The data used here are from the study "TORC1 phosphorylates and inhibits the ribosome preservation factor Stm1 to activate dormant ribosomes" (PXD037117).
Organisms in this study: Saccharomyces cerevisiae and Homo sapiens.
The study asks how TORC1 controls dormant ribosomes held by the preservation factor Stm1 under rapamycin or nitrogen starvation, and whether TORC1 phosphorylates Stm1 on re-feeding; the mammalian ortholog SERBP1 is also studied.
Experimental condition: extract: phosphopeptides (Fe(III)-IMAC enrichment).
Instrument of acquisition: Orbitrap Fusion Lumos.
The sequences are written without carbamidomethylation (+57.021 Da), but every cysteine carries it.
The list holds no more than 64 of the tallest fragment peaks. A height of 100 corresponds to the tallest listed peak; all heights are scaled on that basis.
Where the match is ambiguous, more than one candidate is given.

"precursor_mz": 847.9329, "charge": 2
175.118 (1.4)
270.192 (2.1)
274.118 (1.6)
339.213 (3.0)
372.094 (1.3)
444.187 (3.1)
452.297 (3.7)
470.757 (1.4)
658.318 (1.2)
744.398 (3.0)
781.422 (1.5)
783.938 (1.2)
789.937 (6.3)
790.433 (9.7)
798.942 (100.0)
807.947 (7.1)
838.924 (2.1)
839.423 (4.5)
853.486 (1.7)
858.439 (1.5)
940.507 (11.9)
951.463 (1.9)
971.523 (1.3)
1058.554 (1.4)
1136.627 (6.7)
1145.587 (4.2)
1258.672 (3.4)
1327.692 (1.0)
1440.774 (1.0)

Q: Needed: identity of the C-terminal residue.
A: Arginine (R).

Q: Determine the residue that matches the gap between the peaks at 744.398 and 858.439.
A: The step is 114.041; asparagine (N) has residue mass 114.043 and matches it.

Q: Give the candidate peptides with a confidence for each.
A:
* RLS[Phospho]ISSLNPSNALSR (99%)

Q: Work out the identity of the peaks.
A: [(175.12, "y1+"), (744.40, "y7+"), (858.44, "y8+"), (971.52, "y9+"), (1058.55, "y10+"), (1145.59, "y11+"), (1258.67, "y12+"), (270.19, "b2+"), (951.46, "b8+"), (1327.69, "y13-H3PO4+"), (1440.77, "y14-H3PO4+"), (339.21, "b3-H3PO4+"), (452.30, "b4-H3PO4+"), (853.49, "b8-H3PO4+"), (798.94, "precursor-H3PO4++"), (838.92, "precursor-H2O++"), (839.42, "precursor-NH3++")]

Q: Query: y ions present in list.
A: y1, y7, y8, y9, y10, y11 and y12.